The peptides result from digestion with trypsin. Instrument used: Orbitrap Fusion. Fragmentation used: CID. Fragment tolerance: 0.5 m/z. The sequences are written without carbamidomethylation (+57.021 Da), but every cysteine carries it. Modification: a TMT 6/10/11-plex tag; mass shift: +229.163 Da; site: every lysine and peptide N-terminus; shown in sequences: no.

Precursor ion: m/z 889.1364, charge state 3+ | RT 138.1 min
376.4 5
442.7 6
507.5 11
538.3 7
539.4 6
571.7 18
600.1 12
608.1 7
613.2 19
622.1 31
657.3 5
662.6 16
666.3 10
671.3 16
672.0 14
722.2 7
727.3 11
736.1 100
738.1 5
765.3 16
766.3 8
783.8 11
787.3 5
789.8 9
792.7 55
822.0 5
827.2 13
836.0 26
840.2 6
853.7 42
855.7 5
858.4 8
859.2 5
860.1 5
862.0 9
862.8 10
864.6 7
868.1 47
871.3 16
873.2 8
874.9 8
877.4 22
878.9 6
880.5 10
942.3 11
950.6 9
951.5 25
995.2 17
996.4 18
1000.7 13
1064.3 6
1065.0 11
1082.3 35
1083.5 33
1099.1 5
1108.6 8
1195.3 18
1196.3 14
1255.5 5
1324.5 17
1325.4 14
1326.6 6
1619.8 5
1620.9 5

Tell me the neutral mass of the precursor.
2664.387 Da. Working: subtract the proton mass 1.00728 from the m/z, then multiply by 3.

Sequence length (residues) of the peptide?
20 residues.

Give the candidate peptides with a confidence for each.
RQQLEEQTVELSTEVQSLYR
Conf.: very high, 99%

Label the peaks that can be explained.
538.3 is y4, 666.3 is y5 +Q, 765.3 is y6 +V, 995.2 is y8 +TE, 1082.3 is y9 +S, 1195.3 is y10 +L, 1324.5 is y11 +E, 662.6 is y11 2+, 442.7 is b5 2+, 507.5 is b6 2+ +E, 622.1 is b8 2+ +QT, 671.3 is b9 2+ +V, 736.1 is b10 2+ +E, 792.7 is b11 2+ +L, 836.0 is b12 2+ +S, 950.6 is b14 2+ +TE, 1000.7 is b15 2+ +V, 738.1 is b4-NH3, 996.4 is b6-NH3, 783.8 is b11-NH3 2+ or b11-H2O 2+, 877.4 is b13-H2O 2+ or y7-NH3, 942.3 is b14-NH3 2+ or b14-H2O 2+, 766.3 is y6 M+1, 1196.3 is y10 M+1, 1325.4 is y11 M+1